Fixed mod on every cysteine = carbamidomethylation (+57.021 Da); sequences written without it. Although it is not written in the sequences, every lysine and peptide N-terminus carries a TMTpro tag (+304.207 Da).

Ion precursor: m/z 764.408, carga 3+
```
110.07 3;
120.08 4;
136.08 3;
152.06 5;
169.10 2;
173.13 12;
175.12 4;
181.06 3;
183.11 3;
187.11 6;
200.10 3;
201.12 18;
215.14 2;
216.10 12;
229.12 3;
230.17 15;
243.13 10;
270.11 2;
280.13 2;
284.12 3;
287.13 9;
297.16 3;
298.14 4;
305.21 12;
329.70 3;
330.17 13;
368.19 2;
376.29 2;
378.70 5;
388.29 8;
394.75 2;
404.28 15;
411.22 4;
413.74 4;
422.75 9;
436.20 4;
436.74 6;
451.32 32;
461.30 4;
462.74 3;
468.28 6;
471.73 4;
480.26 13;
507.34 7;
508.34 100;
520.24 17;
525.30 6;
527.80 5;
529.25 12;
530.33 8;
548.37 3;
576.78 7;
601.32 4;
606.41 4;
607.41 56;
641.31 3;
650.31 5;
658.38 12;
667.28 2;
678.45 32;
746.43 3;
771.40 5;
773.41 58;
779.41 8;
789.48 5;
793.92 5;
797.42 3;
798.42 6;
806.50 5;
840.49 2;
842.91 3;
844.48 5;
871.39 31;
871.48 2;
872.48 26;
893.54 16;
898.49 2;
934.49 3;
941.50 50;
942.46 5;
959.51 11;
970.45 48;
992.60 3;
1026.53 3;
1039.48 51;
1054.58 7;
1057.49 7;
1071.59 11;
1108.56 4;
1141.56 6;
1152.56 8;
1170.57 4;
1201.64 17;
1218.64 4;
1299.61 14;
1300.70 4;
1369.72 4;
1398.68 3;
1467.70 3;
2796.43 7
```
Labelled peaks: 451.32 = y1 | 508.34 = y2 | 607.41 = y3 | 678.45 = y4 | 806.50 = y5 | 893.54 = y6 | 992.60 = y7 | 404.28 = b1 | 461.30 = b2 | 871.39 = b5 | 970.45 = b6 | 1057.49 = b7 | 1170.57 = b8 | 1299.61 = b9 | 1398.68 = b10 | 789.48 = y5-NH3 | 530.33 = b3-H3PO4 | 658.38 = b4-H3PO4 | 773.41 = b5-H3PO4 | 872.48 = b6-H3PO4 | 959.51 = b7-H3PO4 | 1039.48 = b7-H2O | 1152.56 = b8-H2O | 1201.64 = b9-H3PO4 | 1300.70 = b10-H3PO4 | 1467.70 = b11-H2O | 376.29 = a1 | 942.46 = a6 | 169.10 = int VS-H2O | 173.13 = int SL-CO | 183.11 = int SL-H2O | 187.11 = int VS | 200.10 = int QA | 201.12 = int SL | 215.14 = int LE-CO | 216.10 = int SQ | 229.12 = int EV | 243.13 = int LE | 287.13 = int SQA | 330.17 = int SLE | 305.21 = intact tag
Candidates, best first:
#1 VGS[+79.9663]QDVSLEVSQAVGK 99%
Mods: phosphorylation on S3
Matched intensity: 67%
Backbone bonds with an ion: 13 of 15
Protein match: Terminal nucleotidyltransferase 4B (Tent4b, Q68ED3)
Protein positions: 543-558
Organism: Mus musculus
Neutral mass: 2290.202 Da

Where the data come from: This sample is of Mus musculus origin. Proteins were digested with trypsin. Analysis was carried out on Orbitrap Fusion Lumos.